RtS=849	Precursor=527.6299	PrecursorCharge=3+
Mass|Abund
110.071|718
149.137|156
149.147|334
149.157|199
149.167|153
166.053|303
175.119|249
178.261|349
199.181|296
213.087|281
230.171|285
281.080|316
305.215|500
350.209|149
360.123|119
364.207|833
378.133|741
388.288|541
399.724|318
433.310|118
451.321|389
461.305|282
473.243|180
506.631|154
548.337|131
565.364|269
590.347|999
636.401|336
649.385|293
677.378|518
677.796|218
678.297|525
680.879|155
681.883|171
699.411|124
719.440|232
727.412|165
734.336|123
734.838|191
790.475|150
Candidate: (tmtpro)-GVEHAM(ox)ANK(tmtpro), secure
Modifications: a TMTpro tag on the N-terminus, oxidation on M6 and a TMTpro tag on K9
Molecular formula: C55[13C]14H115N15[15N]4O20S
Monoisotopic mass: 1579.8638 Da
Cleavages seen: 7 of 8
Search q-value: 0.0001
Source protein: Thrombospondin-1 (Thbs1, P35441)
Position in protein: 633-641
Residues the ladder does not order: G1-V2
Matched peaks:
- Imm-H, 110.071
- whole tag, 305.215
- b(4)^2, 364.207
- b(5)^2, 399.724
- a(2), 433.310
- y(1), 451.321
- b(2), 461.305
- b(6)^2, 473.243
- y(2)-NH3, 548.337
- y(2), 565.364
- b(3), 590.347
- y(3), 636.401
- a(4), 699.411
- y(4)-CH4SO, 719.440
- b(4), 727.412
- y(5)-CH4SO, 790.475

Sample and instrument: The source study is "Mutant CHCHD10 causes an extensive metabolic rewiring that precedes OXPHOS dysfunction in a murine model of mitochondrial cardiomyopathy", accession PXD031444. Sample organism: Mus musculus. Conditions of this sample: material: heart. The digest was prepared with trypsin. Instrument = Orbitrap Fusion Lumos; fragmentation = HCD.